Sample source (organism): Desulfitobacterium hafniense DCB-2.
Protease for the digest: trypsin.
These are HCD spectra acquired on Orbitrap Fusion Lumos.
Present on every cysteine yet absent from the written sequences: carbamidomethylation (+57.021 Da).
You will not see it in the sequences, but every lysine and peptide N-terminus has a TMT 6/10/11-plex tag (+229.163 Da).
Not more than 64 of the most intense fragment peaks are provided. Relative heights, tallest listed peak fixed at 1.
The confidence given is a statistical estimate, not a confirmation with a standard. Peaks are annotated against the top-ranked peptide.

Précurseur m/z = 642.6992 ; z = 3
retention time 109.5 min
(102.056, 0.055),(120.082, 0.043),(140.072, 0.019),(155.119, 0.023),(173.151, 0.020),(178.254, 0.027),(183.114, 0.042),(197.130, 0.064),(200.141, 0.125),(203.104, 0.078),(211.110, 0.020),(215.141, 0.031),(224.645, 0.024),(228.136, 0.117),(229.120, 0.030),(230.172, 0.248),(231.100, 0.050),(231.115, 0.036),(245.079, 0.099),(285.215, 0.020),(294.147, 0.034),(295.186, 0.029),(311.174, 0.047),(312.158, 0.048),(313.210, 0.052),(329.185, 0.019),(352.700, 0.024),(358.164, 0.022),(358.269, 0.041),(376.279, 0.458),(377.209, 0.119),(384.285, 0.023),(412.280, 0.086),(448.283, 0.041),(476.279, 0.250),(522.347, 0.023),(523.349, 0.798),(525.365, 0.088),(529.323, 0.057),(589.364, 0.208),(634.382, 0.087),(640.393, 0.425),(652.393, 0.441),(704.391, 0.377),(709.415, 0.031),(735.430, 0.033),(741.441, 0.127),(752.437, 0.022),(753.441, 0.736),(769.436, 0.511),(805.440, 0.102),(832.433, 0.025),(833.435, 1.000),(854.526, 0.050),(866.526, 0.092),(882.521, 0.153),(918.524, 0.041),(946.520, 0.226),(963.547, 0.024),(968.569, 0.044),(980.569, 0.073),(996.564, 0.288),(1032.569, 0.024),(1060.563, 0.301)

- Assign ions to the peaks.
  376.279 is y1 +K, 523.349 is y2 +F, 652.393 is y3 +E, 753.441 is y4 +T, 866.526 is y5 +I, 980.569 is y6 +N, 377.209 is b1 +M(ox), 476.279 is b2 +V, 589.364 is b3 +L, 704.391 is b4 +D, 833.435 is b5 +E, 946.520 is b6 +I, 1060.563 is b7 +N, 358.269 is y1-H2O, 634.382 is y3-H2O, 735.430 is y4-H2O, 963.547 is y6-NH3, 412.280 is b2-CH4SO, 525.365 is b3-CH4SO, 640.393 is b4-CH4SO, 769.436 is b5-CH4SO, 882.521 is b6-CH4SO, 996.564 is b7-CH4SO, 448.283 is a2, 805.440 is a5, 918.524 is a6, 1032.569 is a7, 197.130 is internal IT-H2O, 200.141 is internal IN-CO, 203.104 is internal TE-CO, 215.141 is internal IT, 228.136 is internal IN, 229.120 is internal LD, 231.100 is internal TE, 245.079 is internal DE, 311.174 is internal NIT-H2O, 329.185 is internal NIT, 358.164 is internal LDE, 102.056 is immonium E, 120.082 is immonium F, 230.172 is whole tag

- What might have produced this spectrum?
  #1 M(ox)VLDEINITEFK (prob. 99%)

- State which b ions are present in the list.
  b1, b2, b3, b4, b5, b6 and b7.

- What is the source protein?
  Band 7 protein (Dhaf_0815, B8FWZ2), residues 172 to 183.

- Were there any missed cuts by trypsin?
  The peptide contains none.

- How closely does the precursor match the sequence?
  The m/z calculates to 642.6935, so the error is +8.9 ppm.